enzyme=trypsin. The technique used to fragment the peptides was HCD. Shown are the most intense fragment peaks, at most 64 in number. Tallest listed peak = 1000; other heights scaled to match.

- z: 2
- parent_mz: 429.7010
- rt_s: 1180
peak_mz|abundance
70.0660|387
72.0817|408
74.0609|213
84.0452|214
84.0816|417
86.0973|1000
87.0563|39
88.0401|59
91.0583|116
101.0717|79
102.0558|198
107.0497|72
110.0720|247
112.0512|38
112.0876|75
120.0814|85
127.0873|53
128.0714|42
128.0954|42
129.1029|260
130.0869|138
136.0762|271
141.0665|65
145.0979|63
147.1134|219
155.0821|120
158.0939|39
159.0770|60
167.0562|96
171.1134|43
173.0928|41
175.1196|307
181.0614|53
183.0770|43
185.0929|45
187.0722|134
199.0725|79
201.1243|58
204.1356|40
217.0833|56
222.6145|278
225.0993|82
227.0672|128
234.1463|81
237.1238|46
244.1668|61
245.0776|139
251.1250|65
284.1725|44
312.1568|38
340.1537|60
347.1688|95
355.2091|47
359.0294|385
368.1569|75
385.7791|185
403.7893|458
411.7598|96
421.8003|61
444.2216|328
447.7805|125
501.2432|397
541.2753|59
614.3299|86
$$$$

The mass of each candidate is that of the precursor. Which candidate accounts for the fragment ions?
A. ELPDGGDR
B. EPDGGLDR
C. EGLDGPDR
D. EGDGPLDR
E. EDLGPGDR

E.

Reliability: near certain, 99%
Fragment ions: 175.1196 (y1), 347.1688 (y3), 444.2216 (y4), 222.6145 (y4++), 501.2432 (y5), 251.1250 (y5++), 614.3299 (y6), 245.0776 (b2), 158.0939 (y1-NH3), 227.0672 (b2-H2O), 340.1537 (b3-H2O), 102.0558 (a1), 217.0833 (a2), 70.0660 (imm P), 84.0452 (imm E-H2O), 86.0973 (imm L/I), 88.0401 (imm D), 112.0876 (imm R-NH3)